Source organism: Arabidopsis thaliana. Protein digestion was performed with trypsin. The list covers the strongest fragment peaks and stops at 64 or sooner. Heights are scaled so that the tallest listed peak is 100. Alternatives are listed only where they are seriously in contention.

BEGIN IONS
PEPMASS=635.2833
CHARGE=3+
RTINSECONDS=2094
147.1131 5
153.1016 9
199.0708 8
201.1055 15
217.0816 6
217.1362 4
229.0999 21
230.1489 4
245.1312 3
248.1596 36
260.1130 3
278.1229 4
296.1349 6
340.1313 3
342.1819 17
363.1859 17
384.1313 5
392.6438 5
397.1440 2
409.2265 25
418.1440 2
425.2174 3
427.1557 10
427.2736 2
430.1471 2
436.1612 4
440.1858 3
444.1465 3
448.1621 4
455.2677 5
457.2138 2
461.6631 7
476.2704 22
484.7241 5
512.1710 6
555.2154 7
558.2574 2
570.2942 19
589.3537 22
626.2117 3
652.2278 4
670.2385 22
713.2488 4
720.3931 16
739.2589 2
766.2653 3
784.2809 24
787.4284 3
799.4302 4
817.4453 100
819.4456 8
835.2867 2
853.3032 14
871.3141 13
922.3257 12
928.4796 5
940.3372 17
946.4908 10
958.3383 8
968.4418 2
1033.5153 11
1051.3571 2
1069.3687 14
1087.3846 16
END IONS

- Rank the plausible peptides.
  ASHGSDDNSSEPMIIDTK
How sure: confident, 99%

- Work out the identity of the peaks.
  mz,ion
147.1131,y1
199.0708,int. SE-18
201.1055,int. PM-28
217.0816,int. SE
217.1362,int. MI-28
229.0999,int. PM
230.1489,y2-18
245.1312,int. MI
248.1596,y2
278.1229,b3-18
296.1349,b3
342.1819,int. PMI
363.1859,y3
384.1313,b8-17(2+)
392.6438,b8(2+)
397.1440,int. HGSD
409.2265,y7(2+)
427.1557,b9-18(2+)
436.1612,b9(2+)
440.1858,b5
455.2677,int. PMII
476.2704,y4
555.2154,b6
570.2942,int. PMIID
589.3537,y5
652.2278,b7-18
670.2385,b7
720.3931,y6
766.2653,b8-18
784.2809,b8
799.4302,y7-18
817.4453,y7
853.3032,b9-18
871.3141,b9
928.4796,y8-18
940.3372,b10-18
946.4908,y8
958.3383,b10
1033.5153,y9
1069.3687,b11-18
1087.3846,b11